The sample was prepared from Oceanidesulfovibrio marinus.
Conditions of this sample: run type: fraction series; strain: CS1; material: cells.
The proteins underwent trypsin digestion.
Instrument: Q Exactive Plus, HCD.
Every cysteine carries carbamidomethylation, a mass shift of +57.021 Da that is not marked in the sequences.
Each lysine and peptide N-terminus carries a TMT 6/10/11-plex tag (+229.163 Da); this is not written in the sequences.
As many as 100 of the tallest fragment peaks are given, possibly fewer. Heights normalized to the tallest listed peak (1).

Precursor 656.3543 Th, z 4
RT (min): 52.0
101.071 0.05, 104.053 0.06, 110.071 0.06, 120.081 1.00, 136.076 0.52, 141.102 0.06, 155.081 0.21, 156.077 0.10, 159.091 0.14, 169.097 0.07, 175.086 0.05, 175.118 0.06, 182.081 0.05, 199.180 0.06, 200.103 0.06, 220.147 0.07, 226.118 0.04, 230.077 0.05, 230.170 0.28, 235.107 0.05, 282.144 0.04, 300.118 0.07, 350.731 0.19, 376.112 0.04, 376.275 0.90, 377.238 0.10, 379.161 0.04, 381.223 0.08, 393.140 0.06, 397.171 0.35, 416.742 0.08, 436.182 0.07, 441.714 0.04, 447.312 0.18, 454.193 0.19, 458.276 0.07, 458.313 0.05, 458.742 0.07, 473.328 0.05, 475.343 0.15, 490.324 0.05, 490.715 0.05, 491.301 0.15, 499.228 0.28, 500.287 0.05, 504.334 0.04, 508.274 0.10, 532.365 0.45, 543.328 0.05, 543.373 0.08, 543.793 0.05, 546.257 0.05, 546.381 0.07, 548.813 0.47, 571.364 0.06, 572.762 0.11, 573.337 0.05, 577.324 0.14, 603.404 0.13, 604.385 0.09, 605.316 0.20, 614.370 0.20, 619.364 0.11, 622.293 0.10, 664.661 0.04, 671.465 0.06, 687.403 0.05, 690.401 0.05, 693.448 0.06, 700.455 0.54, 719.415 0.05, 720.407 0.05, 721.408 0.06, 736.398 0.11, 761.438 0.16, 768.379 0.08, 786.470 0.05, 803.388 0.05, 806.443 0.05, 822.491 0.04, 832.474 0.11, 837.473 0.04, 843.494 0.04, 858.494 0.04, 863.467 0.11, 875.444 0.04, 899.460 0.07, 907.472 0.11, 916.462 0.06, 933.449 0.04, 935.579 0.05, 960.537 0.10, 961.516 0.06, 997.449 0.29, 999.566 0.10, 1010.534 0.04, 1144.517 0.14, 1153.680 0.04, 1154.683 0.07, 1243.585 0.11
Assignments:
| m/z | ion |
|---|---|
| 120.081 | immonium F |
| 376.275 | y1+ |
| 700.455 | y5+ |
| 136.076 | immonium Y |
| 548.813 | y9++ |
| 532.365 | y3+ |
| 397.171 | PPSD internal |
| 997.449 | b6+ |
| 230.170 | cleaved tag |
| 155.081 | GP internal |
| 605.316 | b3+ |
| 350.731 | y5++ |
| 475.343 | y2+ |
| 577.324 | y10++ |
| 1144.517 | b7+ |
| 603.404 | y4+ |
| 1243.585 | b8+ |
| 999.566 | y8+ |
| 768.379 | b4+ |
| 169.097 | PA internal |
| 300.118 | PSD internal |
| 458.276 | b2+ |
| 393.140 | YND internal |
| 141.102 | PA-CO internal |
| 104.053 | immonium M |
| 458.313 | y2-NH3+ |
| 500.287 | y8++ |
| 230.077 | ND internal |
| 690.401 | y12++ |
| 282.144 | PPS internal |
| 933.449 | b6-CH4SO+ |
| 226.118 | PAG internal |
Best match: EVM(+15.99)YNDFVIIGPPSDPAGVK, 99%
Modified residues: oxidation on M3; Molecular formula: C114[13C]8H190N24[15N]2O35S; Calculated monoisotopic mass: 2621.3817 Da; Error: +2.4 ppm; Explained intensity: 57%; Bonds covered: 14 of 19; From protein: Tungsten ABC transporter substrate-binding protein (DQK91_04890, A0A6P1ZKL6); Measured neutral mass: 2621.388 Da; Order taken from the database: E1-V2, N5-D6, P13-D15
Probably mixed in: FLEAFVK [z=2] - b2+ 490.324, b3+ 619.364, y4+ 693.448, y5+ 822.491, b5+ 837.473, y6+ 935.579